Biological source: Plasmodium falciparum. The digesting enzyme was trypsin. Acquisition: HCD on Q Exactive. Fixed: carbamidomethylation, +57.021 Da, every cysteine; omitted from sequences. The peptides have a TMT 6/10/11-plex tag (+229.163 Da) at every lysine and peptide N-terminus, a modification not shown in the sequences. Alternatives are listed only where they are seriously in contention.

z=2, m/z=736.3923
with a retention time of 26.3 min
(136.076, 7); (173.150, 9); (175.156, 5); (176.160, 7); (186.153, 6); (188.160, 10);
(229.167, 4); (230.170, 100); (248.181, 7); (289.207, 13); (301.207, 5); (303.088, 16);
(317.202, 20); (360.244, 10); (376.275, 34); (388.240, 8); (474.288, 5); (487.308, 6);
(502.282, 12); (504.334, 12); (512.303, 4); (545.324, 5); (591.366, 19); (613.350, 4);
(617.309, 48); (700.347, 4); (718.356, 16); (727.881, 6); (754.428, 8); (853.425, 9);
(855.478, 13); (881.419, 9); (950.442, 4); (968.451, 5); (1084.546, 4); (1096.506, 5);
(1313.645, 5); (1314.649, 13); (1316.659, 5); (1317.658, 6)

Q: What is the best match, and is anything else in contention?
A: SANDTYSQK
Match probability: 99%

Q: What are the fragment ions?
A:
m/z 230.170: tag ion
m/z 617.309: b4
m/z 376.275: y1
m/z 317.202: b1
m/z 591.366: y3
m/z 718.356: b5
m/z 289.207: a1
m/z 855.478: y5
m/z 502.282: b3
m/z 504.334: y2
m/z 360.244: a2
m/z 853.425: a6
m/z 881.419: b6
m/z 388.240: b2
m/z 754.428: y4
m/z 136.076: imm(Y)
m/z 727.881: parent-NH3^2
m/z 487.308: y2-NH3
m/z 1096.506: b8
m/z 968.451: b7
m/z 474.288: a3
m/z 700.347: b5-H2O
m/z 1084.546: y7
m/z 950.442: b7-H2O

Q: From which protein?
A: Regulator of chromosome condensation-PP1-interacting protein (PF3D7_0919900, Q8I2V4), residues 645 to 653.

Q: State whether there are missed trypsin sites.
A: Missed sites: 0.

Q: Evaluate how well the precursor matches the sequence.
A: The expected m/z is 736.3933, making the error -1.3 ppm.